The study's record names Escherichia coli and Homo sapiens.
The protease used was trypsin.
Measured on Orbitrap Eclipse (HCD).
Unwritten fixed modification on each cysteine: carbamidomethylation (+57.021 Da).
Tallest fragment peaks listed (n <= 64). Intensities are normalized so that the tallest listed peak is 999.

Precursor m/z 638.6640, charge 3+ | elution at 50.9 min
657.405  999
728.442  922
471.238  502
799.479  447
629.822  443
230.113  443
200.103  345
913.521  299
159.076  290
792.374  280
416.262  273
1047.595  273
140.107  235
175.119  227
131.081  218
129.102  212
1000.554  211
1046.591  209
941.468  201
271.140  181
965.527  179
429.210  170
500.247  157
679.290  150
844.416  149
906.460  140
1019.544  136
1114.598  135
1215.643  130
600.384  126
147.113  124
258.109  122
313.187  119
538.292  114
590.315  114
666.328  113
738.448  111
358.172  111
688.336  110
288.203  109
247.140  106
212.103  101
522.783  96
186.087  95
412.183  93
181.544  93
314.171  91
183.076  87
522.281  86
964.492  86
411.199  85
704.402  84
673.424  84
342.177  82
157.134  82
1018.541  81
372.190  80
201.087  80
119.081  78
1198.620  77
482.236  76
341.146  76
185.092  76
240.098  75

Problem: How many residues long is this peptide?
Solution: 19 residues.

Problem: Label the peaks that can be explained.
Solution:
ion	m/z
y1 +R	175.12
y2 +L	288.20
y3 +Q	416.26
y4 +K(prop)	600.38
y5 +G	657.41
y6 +A	728.44
y7 +A	799.48
y8 +N	913.52
y9 +S	1000.55
y10 +N	1114.60
y11 +T	1215.64
b2 +SA	159.08
b3 +A	230.11
b4 +Q	358.17
b5 +A	429.21
b6 +A	500.25
y11-NH3	1198.62
b3-H2O	212.10
b4-NH3	341.15
b5-H2O	411.20
b5-NH3	412.18
b6-H2O	482.24
a2	131.08
int NA	186.09
int AQ	200.10
int AAQ	271.14
int K(prop)Q	313.19
int AAQA	342.18
int AAQT	372.19

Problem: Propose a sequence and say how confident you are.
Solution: SAAQAAAQTNSNAAGK(prop)QLR
Chance of being right: 90%

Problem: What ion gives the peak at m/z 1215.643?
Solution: m/z 1215.643, ion y11, the last 11 residues (TNSNAAGKQLR), charge 1+.

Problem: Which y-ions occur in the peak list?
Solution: y1, y2, y3, y4, y5, y6, y7, y8, y9, y10 and y11.

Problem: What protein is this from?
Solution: SERPINE1 mRNA-binding protein 1 (SERBP1, Q8NC51, Homo sapiens), residues 53 to 71.